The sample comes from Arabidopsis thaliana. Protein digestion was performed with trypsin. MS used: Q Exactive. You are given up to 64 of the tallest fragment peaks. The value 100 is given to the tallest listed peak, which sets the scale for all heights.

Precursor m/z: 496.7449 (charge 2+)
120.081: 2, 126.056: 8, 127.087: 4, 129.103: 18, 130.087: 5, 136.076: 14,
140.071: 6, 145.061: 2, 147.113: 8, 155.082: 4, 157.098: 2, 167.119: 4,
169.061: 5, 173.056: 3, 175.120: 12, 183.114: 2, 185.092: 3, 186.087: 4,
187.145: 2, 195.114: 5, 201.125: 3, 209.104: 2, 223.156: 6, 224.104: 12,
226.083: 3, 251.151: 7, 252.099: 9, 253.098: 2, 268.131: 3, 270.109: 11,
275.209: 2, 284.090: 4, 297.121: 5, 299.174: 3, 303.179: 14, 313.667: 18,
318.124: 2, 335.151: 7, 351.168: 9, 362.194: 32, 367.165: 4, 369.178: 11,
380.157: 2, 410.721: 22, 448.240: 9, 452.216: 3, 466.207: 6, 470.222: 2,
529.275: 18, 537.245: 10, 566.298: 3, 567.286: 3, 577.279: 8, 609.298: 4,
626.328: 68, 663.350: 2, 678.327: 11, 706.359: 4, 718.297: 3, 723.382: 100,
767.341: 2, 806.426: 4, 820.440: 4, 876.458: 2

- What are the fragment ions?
  127.09 [internal GP-CO] | 145.06 [a2] | 155.08 [internal GP] | 167.12 [internal PP-CO] | 173.06 [b2] | 175.12 [y1] | 195.11 [internal PP] | 252.10 [b3-H2O] | 270.11 [b3] | 303.18 [y2] | 313.67 [y5 2+] | 362.19 [y6 2+] | 367.17 [b4] | 410.72 [y7 2+] | 452.22 [internal PPEQ] | 529.28 [y4] | 609.30 [y5-NH3] | 626.33 [y5] | 706.36 [y6-NH3] | 723.38 [y6] | 820.44 [y7]

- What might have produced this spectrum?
  1. DGPPPPEQR (prob. 99%)

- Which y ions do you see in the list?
  y1, y2, y4, y5, y6 and y7.

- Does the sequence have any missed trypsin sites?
  Missed sites: 0.

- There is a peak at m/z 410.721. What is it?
  The peak at m/z 410.721 is y7 2+: the last 7 residues (PPPPEQR), charge 2+.

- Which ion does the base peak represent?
  The identity of the m/z 723.382 peak is y6: the last 6 residues (PPPEQR), charge 1+.